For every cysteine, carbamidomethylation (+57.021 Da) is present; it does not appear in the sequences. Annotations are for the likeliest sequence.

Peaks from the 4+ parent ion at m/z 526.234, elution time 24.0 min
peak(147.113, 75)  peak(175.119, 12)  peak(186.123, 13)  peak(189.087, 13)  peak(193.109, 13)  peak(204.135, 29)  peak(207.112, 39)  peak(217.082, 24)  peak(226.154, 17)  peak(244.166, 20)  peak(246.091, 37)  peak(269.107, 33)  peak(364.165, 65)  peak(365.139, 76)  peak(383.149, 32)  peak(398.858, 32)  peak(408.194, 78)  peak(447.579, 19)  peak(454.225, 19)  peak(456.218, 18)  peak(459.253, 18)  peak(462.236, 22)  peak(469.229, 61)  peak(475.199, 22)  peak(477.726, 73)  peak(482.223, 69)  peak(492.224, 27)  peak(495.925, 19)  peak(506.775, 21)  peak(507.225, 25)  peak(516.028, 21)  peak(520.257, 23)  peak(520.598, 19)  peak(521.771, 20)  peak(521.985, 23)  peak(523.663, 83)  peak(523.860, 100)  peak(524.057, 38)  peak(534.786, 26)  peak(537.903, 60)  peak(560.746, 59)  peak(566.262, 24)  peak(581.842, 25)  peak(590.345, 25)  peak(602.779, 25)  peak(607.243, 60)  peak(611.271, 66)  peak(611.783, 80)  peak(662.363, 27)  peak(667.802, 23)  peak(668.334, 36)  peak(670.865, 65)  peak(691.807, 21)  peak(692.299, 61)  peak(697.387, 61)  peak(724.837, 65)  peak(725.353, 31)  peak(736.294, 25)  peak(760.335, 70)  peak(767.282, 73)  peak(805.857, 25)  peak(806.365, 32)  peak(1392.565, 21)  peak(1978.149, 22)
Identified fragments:
147.113: y1
204.135: y2
364.165: y3
492.224: y4
607.243: y5
767.282: y6
691.807: y11^2+
760.335: y12^2+
507.225: y12^3+
269.107: b2
383.149: b3
482.223: b4
611.783: b10^2+
408.194: b10^3+
668.334: b11^2+
805.857: b13^2+
186.123: y2-H2O
475.199: y4-NH3
365.139: b3-H2O
602.779: b10-H2O^2+
454.225: a4
521.985: precursor-NH3^4+
806.365: b13^2+ iso1
Proposed peptide: HMNVTHSRMQICDQCGK - almost certain, 99%
Matched intensity: 41% | Cleavages seen: 12 of 16 | Protein match: Zinc finger and BTB domain-containing protein 47 (ZBTB47, Q9UFB7) | Protein positions: 454-470 | Protein's organism: Homo sapiens | Observed mass: 2100.907 Da

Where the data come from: Organism(s): Homo sapiens. Sample conditions: strain: U2OS; treatment: hydroxyurea; time: 24 h; extract: His10-SUMO-2 conjugate purification (denaturing). Protease: trypsin. Fragmentation method: HCD.